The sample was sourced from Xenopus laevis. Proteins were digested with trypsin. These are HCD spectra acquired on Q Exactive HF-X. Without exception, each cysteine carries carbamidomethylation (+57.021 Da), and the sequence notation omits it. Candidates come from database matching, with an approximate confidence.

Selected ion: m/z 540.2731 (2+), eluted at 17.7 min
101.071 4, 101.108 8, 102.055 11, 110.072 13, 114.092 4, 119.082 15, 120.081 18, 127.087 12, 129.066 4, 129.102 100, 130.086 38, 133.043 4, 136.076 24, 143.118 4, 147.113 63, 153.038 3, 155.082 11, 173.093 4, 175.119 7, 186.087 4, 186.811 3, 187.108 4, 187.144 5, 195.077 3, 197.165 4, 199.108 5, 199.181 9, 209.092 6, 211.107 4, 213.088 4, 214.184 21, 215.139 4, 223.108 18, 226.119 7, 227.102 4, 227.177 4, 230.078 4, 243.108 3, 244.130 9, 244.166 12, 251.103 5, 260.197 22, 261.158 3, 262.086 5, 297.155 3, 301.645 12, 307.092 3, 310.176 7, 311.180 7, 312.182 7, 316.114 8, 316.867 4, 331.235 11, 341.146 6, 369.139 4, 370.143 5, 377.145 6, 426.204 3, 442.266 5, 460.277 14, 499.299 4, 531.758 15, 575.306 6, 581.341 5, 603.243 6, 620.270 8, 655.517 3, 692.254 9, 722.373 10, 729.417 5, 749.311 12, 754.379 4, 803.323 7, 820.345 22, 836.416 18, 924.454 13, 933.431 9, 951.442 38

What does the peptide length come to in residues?
9 amino acid residues.

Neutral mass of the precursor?
By the relation M = (m/z − 1.00728) × 2, M is 1078.532 Da.

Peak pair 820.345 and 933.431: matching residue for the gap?
A difference of 113.086 is observed; it matches leucine or isoleucine (L/I), residue mass 113.084.

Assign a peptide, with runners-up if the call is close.
KDNFDEALK
Chance of being right: 99%

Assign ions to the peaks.
a1: 101.108
E immonium: 102.055
F immonium: 120.081
y1-H2O: 129.102
y1-NH3: 130.086
y1: 147.113
b2-H2O: 226.119
b2-NH3: 227.102
internal DN: 230.078
b2: 244.130
y2: 260.197
internal DEA: 316.114
y3: 331.235
b3-NH3: 341.146
internal DNF: 377.145
y4-H2O: 442.266
y4: 460.277
precursor-NH3(2+): 531.758
y5: 575.306
b5-NH3: 603.243
b5: 620.270
y6: 722.373
b6: 749.311
b7-NH3: 803.323
b7: 820.345
y7: 836.416
b8: 933.431
y8: 951.442

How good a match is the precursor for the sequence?
Using the theoretical m/z of 540.2720, one obtains an error of +2.0 ppm.

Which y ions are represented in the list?
y1, y2, y3, y4, y5, y6, y7 and y8.

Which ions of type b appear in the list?
b2, b5, b6, b7 and b8.

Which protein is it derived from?
Protein disulfide-isomerase (P4hb, Q7ZTJ5), residues 42 to 50; the same sequence is also encoded elsewhere (other genes: 2).